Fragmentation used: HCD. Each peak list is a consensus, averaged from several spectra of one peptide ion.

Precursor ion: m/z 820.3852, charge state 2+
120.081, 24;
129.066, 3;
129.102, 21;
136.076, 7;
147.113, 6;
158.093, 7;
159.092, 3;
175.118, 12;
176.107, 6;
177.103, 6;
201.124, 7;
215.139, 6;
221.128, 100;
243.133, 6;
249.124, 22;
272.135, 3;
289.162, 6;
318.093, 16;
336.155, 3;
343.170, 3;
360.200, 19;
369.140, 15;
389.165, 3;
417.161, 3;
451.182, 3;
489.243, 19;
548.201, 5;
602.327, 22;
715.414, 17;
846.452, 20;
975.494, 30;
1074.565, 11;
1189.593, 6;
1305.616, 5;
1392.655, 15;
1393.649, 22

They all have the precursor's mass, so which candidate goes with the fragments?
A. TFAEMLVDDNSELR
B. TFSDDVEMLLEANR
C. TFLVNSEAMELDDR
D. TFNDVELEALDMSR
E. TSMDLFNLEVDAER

Option B: TFSDDVEMLLEANR. Count the b and y ions that match: 2 for A, 13 for B, 2 for C, 2 for D and 1 for E.

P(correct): 99%
Peak assignments:
- 175.118: y1
- 289.162: y2
- 360.200: y3
- 489.243: y4
- 602.327: y5
- 715.414: y6
- 846.452: y7
- 975.494: y8
- 1074.565: y9
- 1189.593: y10
- 249.124: b2
- 336.155: b3
- 451.182: b4
- 158.093: y1-NH3
- 272.135: y2-NH3
- 343.170: y3-NH3
- 548.201: b5-H2O
- 221.128: a2
- 215.139: int(LE-CO)
- 243.133: int(LE)
- 318.093: int(SDD)
- 417.161: int(SDDV)
- 120.081: imm. F